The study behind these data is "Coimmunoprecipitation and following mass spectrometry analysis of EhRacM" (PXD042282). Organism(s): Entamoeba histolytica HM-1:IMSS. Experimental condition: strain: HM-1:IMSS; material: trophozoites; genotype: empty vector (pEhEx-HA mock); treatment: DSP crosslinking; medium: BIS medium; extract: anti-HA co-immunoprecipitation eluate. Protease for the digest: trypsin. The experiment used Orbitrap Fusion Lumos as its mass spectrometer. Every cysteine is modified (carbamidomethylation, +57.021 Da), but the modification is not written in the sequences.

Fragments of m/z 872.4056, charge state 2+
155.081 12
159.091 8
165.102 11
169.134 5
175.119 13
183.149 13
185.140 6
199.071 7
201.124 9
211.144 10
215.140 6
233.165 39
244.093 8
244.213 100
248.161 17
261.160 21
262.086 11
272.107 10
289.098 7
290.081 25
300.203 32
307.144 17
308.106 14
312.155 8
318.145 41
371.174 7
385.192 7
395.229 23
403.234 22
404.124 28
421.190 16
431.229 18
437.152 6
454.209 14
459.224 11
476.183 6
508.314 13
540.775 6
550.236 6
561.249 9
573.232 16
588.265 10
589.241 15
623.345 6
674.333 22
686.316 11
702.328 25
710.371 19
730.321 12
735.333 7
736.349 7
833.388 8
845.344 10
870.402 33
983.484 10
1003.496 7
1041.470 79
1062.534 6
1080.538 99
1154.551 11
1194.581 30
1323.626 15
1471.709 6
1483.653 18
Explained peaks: a2 = 233.165, y2 = 248.161, b2 = 261.160, internal PLC = 371.174, y3 = 395.229, internal CEN = 404.124, b3 = 421.190, internal FCE = 437.152, internal LCSD = 476.183, y4 = 508.314, y9++ = 540.775, b4 = 550.236, internal PLCSD = 573.232, y5 = 623.345, internal PLCSDI = 686.316, y6 = 710.371, y7 = 870.402, y8 = 983.484, y9-H2O = 1062.534, y9 = 1080.538, y10 = 1194.581, y11 = 1323.626, y12 = 1483.653
Candidate: LFCENPLCSDIFTK (firm, 99%)
Mods: only the fixed ones | Elemental formula: C77H118N18O24S2 | Monoisotopic mass: 1742.8008 Da | Mass error: -2.4 ppm | Backbone bonds with an ion: 11 of 13 | Species: Entamoeba histolytica | Neutral mass: 1742.797 Da | Stretches of unproven order: L1-F2, T13-K14